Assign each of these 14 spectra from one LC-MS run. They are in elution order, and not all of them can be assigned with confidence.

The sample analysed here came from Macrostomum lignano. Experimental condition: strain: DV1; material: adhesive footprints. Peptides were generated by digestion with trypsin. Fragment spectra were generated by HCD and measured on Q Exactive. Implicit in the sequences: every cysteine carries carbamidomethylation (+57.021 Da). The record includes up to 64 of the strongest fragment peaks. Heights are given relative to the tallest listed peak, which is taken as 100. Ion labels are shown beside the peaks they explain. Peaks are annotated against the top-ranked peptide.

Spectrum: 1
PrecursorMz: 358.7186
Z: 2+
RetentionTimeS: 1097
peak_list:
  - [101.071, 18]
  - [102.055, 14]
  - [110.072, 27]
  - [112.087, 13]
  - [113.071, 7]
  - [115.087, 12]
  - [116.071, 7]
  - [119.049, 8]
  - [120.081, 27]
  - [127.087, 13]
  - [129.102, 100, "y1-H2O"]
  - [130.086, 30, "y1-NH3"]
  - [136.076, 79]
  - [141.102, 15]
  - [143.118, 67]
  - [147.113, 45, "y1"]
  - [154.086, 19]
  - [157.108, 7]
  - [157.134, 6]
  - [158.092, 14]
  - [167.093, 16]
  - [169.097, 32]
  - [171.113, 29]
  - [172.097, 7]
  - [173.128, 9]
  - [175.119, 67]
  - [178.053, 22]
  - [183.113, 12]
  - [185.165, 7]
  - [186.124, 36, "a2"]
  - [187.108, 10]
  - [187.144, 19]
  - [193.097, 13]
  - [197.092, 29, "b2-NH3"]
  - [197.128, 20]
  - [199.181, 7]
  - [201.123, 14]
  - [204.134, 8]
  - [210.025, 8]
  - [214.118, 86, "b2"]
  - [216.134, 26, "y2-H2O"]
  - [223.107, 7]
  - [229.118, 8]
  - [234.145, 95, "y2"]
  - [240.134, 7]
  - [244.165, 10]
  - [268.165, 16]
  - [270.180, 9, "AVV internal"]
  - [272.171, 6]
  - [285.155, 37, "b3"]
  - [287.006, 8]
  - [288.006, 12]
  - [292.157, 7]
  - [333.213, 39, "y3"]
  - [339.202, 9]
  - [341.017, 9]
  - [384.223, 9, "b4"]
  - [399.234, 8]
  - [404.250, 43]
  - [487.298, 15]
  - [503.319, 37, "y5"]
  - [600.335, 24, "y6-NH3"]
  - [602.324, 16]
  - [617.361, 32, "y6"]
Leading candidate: VNAVVSK (0.60); else VNVAVSK (0.30)
More than one sequence is compatible with the scan.
Neutral mass: 715.423 Da

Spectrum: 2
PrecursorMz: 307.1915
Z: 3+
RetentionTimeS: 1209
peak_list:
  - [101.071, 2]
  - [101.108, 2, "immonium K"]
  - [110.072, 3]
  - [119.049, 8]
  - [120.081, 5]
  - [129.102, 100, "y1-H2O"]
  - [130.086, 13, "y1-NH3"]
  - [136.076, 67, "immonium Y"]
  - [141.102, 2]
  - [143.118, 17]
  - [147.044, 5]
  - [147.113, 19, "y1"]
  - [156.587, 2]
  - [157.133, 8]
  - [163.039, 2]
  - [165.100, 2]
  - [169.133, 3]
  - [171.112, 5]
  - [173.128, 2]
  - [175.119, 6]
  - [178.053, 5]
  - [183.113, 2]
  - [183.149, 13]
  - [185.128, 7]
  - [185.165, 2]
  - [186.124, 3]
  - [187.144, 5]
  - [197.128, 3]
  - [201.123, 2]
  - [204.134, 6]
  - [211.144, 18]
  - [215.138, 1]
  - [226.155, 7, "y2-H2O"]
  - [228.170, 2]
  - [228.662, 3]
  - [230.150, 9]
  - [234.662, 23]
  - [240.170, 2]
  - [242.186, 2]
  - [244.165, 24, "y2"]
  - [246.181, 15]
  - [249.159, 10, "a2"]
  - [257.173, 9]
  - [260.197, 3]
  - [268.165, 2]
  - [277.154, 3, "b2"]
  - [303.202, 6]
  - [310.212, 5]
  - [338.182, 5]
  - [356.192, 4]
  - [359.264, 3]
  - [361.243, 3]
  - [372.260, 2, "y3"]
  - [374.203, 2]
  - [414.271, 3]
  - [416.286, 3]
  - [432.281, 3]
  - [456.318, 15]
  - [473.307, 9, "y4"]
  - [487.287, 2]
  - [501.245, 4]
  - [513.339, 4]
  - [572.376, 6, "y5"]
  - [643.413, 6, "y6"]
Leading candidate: YIAVTKPK (0.98)
Elemental formula: C44H74N10O11 | Mass error: -1.3 ppm | Cleavages seen: 6 of 7 | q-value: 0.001 | Neutral mass: 918.553 Da

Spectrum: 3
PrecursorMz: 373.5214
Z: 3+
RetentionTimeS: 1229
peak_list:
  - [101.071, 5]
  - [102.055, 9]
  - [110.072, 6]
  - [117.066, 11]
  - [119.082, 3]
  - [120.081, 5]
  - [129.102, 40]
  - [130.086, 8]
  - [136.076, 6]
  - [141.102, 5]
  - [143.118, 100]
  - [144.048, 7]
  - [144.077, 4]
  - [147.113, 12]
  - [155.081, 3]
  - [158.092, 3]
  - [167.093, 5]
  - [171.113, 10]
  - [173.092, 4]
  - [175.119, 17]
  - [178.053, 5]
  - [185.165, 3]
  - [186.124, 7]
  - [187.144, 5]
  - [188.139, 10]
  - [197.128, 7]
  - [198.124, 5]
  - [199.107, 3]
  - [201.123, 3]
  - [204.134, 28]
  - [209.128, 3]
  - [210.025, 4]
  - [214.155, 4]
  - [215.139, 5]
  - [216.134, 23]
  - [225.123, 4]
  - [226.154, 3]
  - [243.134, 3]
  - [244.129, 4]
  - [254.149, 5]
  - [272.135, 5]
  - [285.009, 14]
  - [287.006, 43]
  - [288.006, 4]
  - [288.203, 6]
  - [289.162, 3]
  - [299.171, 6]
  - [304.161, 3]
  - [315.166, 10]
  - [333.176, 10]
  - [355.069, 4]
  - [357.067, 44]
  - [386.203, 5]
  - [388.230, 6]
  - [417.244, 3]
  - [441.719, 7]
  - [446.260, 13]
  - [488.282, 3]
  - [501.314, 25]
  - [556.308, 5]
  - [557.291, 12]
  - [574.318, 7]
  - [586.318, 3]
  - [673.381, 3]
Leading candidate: no reliable match
Neutral mass: 1117.542 Da

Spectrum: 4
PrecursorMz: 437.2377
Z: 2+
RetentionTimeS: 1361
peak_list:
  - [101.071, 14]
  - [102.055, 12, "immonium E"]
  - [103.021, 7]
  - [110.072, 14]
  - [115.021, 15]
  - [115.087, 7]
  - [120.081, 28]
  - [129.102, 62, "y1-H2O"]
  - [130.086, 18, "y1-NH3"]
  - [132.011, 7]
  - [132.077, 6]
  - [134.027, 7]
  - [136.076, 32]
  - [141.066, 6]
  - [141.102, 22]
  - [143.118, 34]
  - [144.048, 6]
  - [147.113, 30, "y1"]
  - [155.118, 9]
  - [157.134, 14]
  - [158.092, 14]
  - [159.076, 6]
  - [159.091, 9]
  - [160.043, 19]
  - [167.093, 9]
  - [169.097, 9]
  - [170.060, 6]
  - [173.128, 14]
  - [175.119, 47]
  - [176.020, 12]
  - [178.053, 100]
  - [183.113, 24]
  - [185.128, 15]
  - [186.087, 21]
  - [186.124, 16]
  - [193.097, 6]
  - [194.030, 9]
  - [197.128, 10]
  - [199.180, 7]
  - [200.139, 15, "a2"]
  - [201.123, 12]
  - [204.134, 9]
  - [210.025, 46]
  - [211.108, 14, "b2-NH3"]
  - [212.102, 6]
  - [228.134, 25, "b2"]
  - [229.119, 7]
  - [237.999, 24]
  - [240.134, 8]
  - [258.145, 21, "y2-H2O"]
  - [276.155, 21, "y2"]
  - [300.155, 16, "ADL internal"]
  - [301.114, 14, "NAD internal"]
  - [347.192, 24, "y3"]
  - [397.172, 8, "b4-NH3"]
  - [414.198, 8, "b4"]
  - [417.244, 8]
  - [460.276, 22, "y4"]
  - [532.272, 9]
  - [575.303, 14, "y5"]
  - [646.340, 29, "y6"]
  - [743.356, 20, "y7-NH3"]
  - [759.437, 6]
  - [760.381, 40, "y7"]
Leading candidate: INADLAEK (0.99)
Elemental formula: C37H64N10O14 | Mass error: +0.6 ppm | Cleavages seen: 7 of 7 | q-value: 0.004 | Neutral mass: 872.461 Da

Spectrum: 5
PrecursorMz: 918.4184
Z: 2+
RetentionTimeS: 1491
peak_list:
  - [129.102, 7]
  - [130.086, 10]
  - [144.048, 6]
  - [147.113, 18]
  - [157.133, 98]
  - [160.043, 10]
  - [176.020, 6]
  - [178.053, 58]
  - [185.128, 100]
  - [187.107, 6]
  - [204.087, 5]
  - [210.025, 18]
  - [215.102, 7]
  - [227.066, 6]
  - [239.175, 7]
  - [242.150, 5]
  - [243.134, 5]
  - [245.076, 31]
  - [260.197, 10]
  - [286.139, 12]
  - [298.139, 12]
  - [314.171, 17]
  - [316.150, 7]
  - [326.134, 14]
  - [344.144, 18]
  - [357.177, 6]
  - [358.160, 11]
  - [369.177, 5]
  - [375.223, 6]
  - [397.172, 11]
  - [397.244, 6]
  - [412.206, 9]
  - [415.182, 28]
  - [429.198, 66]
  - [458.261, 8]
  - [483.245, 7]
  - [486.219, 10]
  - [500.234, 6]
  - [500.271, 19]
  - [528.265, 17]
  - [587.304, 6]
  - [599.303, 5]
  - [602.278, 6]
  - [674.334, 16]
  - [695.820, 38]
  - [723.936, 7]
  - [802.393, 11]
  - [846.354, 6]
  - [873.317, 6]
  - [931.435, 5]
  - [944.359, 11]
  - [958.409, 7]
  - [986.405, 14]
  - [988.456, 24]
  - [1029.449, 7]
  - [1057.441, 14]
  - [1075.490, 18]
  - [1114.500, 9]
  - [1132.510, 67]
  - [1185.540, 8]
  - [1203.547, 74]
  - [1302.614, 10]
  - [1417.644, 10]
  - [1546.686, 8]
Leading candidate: no peptide assigned
Neutral mass: 1834.822 Da

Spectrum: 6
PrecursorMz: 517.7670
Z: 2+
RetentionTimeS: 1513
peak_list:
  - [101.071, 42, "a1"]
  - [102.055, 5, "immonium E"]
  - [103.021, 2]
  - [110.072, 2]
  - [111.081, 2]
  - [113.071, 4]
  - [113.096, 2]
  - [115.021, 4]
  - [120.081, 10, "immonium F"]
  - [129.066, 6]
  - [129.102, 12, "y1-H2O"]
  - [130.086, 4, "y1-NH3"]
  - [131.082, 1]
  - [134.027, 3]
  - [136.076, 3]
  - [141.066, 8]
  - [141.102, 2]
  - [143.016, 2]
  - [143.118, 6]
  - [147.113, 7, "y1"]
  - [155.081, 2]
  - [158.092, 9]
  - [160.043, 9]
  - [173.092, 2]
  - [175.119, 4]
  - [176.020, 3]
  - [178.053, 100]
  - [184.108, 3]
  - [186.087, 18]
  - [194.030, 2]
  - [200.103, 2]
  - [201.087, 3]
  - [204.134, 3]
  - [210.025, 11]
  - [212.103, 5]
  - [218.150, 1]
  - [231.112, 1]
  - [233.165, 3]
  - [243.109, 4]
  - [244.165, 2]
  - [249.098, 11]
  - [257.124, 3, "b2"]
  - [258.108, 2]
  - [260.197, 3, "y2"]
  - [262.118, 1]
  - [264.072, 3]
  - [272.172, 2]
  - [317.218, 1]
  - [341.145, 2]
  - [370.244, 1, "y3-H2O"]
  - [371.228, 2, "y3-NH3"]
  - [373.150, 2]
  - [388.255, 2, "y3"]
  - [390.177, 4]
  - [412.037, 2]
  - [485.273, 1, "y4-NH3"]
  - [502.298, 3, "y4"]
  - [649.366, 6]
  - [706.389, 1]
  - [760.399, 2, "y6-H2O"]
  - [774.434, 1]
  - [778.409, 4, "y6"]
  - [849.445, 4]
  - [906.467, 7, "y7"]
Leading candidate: QQFENQLK (0.90)
Elemental formula: C45H71N13O15 | Mass error: +0.2 ppm | Cleavages seen: 6 of 7 | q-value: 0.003 | Neutral mass: 1033.519 Da

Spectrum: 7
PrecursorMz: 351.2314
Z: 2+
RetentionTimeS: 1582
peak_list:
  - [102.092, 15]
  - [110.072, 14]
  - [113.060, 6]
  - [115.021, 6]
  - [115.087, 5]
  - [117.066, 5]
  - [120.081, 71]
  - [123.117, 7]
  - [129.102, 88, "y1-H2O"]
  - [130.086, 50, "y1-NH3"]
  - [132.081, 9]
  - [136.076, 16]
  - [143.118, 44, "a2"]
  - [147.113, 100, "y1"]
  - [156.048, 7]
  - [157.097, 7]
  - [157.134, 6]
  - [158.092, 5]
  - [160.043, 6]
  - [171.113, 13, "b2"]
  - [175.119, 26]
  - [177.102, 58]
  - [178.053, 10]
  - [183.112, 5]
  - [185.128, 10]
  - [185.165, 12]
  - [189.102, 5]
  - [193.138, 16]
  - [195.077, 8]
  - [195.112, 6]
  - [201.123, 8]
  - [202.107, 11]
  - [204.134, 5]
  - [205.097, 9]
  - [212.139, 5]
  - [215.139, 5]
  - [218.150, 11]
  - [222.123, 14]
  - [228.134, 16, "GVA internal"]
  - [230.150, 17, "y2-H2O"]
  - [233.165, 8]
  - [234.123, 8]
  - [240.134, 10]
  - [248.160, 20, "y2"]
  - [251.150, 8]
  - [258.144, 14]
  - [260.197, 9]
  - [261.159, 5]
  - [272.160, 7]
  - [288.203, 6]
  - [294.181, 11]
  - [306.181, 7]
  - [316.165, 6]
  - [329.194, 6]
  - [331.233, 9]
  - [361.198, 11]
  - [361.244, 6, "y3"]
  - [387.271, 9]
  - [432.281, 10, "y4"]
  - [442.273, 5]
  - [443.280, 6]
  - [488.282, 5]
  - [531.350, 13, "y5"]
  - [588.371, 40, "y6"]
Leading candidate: LGVALTK (0.70); else LGSILAK (0.15)
More than one sequence is compatible with the scan.
Neutral mass: 700.448 Da

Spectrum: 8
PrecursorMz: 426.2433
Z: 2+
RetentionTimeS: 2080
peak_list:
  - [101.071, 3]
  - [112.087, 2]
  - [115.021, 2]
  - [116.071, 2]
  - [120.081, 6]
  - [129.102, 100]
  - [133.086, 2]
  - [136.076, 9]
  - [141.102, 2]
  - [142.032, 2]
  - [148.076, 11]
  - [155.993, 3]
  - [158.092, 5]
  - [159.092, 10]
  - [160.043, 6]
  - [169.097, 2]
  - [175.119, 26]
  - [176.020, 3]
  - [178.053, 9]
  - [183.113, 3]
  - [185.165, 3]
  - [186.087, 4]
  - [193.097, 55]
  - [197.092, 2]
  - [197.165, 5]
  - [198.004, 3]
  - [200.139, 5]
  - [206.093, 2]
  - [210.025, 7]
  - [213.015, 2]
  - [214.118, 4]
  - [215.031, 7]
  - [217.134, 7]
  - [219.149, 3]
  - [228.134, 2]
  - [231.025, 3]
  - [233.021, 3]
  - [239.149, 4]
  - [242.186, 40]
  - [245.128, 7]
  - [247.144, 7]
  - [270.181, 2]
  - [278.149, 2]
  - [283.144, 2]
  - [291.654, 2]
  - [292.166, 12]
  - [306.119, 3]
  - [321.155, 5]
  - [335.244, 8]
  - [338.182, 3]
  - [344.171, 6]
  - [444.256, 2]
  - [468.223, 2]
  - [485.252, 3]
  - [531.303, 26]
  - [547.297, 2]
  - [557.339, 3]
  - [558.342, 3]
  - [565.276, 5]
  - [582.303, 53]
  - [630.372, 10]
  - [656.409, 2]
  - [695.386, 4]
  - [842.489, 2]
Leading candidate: unassigned
Neutral mass: 850.472 Da

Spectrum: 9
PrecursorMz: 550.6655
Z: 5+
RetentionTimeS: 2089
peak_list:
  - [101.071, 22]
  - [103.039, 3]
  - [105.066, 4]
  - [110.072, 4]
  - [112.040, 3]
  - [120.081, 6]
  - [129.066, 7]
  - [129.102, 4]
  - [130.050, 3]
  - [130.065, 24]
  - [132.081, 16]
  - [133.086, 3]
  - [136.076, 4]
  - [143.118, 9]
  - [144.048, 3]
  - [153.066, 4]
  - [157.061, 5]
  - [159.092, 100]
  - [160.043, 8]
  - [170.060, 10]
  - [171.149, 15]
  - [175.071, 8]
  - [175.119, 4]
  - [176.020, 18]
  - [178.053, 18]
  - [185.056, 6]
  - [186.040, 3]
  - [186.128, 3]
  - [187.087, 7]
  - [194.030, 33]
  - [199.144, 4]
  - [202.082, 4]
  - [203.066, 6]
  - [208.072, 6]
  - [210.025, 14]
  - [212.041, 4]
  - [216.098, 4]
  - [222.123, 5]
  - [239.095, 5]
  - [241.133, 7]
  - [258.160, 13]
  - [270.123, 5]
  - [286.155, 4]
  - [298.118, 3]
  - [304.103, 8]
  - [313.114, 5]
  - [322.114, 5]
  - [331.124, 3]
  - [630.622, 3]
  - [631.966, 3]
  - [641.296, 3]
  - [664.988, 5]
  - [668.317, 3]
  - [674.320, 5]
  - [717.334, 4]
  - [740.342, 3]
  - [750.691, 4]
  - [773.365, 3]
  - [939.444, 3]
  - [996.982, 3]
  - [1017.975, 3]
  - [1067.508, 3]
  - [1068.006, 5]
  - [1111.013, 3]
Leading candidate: not identified
Neutral mass: 2748.291 Da

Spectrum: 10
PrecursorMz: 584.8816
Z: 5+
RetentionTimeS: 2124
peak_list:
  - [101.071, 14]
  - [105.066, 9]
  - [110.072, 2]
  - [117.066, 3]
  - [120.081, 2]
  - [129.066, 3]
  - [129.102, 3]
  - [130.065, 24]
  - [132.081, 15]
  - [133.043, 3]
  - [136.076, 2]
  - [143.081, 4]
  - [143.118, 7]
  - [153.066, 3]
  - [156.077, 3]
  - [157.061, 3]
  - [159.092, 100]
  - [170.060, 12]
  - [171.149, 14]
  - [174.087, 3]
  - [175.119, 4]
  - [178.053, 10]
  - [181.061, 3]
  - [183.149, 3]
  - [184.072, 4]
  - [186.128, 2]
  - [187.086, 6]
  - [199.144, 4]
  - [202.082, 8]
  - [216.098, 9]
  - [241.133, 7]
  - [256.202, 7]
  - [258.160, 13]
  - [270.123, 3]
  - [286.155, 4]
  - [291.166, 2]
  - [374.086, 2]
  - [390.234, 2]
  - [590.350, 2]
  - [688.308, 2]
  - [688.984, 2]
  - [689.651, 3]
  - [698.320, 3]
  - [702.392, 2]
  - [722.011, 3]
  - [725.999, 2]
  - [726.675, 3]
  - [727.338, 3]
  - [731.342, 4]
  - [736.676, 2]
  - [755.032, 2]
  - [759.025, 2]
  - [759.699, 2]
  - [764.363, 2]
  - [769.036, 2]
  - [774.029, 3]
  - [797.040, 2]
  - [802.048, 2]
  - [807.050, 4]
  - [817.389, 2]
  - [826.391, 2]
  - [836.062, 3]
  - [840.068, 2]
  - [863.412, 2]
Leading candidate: unknown
Neutral mass: 2919.372 Da

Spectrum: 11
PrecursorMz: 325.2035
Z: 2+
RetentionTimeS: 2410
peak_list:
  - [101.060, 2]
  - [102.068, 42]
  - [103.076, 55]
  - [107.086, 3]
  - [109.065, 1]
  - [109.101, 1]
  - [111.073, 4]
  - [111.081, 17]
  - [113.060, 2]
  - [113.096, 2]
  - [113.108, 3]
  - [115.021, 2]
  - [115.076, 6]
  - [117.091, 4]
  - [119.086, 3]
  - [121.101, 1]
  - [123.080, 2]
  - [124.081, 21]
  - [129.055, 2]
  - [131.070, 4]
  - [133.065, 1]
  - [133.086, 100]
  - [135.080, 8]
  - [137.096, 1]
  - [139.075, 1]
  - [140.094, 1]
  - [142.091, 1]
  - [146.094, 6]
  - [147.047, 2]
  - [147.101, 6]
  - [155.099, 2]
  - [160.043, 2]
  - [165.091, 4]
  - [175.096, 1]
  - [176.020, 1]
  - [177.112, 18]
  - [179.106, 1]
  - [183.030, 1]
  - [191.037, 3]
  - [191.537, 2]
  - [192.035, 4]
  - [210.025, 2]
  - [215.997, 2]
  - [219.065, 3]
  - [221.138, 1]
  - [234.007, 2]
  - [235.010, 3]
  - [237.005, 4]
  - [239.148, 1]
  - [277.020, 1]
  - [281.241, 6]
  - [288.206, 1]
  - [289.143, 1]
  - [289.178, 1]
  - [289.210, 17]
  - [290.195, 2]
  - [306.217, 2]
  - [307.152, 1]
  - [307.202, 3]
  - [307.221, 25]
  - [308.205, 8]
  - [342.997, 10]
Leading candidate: no peptide assigned
Neutral mass: 648.392 Da

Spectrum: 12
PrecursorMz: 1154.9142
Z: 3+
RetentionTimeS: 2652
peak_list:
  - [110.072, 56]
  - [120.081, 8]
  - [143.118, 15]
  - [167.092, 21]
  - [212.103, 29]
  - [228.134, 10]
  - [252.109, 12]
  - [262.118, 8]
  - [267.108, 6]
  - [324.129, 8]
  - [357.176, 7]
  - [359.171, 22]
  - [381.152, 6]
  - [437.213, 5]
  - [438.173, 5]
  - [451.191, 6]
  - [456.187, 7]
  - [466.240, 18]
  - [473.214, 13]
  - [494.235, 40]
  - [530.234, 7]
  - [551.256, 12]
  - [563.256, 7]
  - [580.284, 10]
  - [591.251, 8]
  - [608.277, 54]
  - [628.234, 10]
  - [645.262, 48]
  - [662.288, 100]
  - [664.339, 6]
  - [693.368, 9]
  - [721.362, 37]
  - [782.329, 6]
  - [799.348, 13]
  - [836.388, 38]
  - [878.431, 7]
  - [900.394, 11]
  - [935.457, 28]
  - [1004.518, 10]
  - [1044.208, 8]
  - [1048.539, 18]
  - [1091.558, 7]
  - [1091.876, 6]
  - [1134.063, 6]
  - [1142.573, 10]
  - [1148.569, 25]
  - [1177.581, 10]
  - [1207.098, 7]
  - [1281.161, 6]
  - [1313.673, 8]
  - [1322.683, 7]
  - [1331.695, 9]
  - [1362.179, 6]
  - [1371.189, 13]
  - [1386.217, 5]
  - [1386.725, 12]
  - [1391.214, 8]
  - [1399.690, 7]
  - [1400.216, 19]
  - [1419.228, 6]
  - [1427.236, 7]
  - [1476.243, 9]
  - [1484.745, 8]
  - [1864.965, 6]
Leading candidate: unassigned
Neutral mass: 3461.721 Da

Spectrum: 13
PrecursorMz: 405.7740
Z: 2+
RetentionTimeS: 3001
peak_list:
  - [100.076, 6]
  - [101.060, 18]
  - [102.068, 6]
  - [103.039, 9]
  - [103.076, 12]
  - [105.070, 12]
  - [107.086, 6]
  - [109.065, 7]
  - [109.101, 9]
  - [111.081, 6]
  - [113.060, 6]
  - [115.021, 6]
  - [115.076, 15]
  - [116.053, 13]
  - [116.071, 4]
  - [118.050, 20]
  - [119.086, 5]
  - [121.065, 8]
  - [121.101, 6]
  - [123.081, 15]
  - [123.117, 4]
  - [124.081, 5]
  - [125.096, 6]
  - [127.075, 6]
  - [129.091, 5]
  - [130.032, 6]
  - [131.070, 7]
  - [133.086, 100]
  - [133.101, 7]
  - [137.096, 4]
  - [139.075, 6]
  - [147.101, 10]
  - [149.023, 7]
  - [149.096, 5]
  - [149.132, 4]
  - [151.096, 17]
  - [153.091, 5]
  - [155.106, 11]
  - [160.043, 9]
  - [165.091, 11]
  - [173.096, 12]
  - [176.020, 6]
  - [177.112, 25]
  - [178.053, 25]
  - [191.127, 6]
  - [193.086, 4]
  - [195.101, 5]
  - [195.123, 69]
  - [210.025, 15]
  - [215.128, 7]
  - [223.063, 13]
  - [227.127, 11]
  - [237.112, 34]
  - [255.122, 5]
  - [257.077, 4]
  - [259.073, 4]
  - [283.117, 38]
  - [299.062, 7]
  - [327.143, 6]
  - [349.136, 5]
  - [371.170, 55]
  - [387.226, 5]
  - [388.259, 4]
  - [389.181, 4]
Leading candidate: no reliable match
Neutral mass: 809.533 Da

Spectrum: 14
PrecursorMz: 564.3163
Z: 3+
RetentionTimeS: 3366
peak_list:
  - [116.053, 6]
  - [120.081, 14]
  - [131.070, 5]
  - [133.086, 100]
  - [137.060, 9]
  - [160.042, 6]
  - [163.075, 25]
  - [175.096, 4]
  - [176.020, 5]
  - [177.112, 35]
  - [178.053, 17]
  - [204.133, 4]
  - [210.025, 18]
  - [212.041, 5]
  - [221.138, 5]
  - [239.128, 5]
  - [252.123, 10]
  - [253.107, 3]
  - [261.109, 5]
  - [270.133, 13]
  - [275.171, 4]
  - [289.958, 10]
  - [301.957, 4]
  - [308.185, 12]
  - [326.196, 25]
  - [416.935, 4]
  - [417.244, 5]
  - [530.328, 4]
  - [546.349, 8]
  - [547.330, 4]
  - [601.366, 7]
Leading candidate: unidentified
Neutral mass: 1689.927 Da